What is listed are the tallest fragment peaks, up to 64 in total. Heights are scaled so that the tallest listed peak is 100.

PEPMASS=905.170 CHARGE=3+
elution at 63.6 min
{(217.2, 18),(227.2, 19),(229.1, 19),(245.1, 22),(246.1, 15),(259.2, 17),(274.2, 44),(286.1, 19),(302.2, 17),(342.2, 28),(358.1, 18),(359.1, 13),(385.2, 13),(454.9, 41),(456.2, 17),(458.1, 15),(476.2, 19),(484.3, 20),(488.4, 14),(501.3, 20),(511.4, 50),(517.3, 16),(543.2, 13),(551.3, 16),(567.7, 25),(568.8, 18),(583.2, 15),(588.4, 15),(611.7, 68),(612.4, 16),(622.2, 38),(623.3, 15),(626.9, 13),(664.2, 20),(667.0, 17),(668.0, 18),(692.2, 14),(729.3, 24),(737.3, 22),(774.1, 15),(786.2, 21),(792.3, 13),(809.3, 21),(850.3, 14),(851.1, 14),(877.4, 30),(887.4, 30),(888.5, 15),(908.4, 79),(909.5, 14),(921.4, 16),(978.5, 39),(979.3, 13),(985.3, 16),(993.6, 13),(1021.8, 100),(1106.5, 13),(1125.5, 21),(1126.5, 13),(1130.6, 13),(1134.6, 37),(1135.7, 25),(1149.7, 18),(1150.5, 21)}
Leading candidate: ALLREPEVLLLDEPFGALDAFTRK [0.99]
Mods: none; Elemental formula: C125H201N31O36; Calculated monoisotopic mass: 2712.4851 Da; Cleavages seen: 14 of 23; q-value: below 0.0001; Organism: Bacillus subtilis; Neutral mass: 2712.488 Da; Stretches of unproven order: A1-R4, P6-E7, L11-E13, F21-K24
Marked peaks:
- b8, 908.4
- y11²⁺, 611.7
- b9²⁺, 511.4
- b8²⁺, 454.9
- y9, 978.5
- y5, 622.2
- b10, 1134.6
- b10²⁺, 567.7
- b10 iso1, 1135.7
- y6, 737.3
- b7, 809.3
- y10, 1125.5
- y8, 921.4
- y4, 551.3
- b5, 583.2
- y5 iso1, 623.3
- y7, 850.3
- b8 iso1, 909.5
- b7-NH3, 792.3
- y10 iso1, 1126.5
- y20²⁺, 1130.6
- y9 iso1, 979.3

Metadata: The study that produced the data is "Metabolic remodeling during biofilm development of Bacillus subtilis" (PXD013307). Species: Bacillus subtilis subsp. subtilis NCIB 3610 = ATCC 6051 = DSM 10. Sample conditions: strain: NCIB 3610; material: pellicle biofilm cells; time: 32 h. For digestion, trypsin was used. The method of fragmentation was HCD. Low-resolution MS/MS; allow 0.5 m/z on fragment masses.